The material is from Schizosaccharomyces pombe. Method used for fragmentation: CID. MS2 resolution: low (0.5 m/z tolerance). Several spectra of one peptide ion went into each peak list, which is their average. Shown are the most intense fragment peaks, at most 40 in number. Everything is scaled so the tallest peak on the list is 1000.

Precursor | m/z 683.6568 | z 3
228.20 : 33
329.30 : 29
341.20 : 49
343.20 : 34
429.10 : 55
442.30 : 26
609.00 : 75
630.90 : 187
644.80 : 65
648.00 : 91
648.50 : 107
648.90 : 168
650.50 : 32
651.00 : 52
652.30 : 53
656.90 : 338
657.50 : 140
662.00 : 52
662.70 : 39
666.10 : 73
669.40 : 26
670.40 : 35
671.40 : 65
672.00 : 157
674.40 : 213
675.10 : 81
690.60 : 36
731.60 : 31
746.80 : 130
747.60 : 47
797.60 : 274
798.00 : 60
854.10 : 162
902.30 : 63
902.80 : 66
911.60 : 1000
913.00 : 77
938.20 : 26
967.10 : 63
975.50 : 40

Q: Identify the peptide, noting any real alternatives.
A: {"VQDLTIYYDDHDELPGR": "very high, 99%"}

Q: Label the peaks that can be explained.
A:
329.30,y3
442.30,y4
609.00,y10^2+
690.60,y11^2+
746.80,y12^2+
797.60,y13^2+
854.10,y14^2+
911.60,y15^2+
975.50,y16^2+
228.20,b2
343.20,b3
670.40,b6
669.40,y6-NH3
652.30,b6-H2O

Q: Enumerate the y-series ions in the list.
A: y3, y4, y10, y11, y12, y13, y14, y15 and y16.